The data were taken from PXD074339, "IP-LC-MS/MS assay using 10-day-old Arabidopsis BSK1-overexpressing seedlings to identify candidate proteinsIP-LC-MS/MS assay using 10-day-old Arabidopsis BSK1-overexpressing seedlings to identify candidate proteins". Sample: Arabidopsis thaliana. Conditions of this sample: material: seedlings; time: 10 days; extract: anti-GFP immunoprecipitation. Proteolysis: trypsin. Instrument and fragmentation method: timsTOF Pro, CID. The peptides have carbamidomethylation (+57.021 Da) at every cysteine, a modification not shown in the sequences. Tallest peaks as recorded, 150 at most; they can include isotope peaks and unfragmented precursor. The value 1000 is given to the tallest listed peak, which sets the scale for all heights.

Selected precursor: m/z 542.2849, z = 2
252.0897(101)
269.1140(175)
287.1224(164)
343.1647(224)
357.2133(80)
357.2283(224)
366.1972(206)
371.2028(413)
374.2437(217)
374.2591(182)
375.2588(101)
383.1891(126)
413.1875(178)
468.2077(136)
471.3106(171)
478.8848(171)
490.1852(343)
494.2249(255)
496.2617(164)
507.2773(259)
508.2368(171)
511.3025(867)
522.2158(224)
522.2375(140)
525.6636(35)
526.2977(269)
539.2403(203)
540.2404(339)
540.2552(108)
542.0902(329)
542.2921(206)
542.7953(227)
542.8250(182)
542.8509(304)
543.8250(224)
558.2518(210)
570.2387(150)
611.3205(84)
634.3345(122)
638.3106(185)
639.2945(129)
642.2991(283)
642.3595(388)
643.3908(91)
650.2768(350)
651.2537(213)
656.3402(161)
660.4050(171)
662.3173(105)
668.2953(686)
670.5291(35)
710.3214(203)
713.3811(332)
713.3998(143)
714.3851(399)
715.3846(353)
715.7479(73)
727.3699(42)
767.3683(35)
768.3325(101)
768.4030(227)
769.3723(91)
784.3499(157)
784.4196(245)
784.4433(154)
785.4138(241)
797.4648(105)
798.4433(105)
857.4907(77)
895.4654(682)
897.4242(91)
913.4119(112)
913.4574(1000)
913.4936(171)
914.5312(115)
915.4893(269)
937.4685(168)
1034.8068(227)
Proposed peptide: AVEAAMHQVK
Probability correct: 99%
Theoretical neutral mass: 1082.5543 Da; Bond coverage: 6 of 9; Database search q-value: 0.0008
Peak annotations:
  357.2133 y3-NH3
  374.2437 y3
  468.2077 AMHQ internal
  511.3025 y4
  542.2921 precursor++
  542.7953 precursor++ iso1
  710.3214 b7
  713.3811 y6
  784.4196 y7
  895.4654 y8-H2O
  913.4574 y8
  937.4685 b9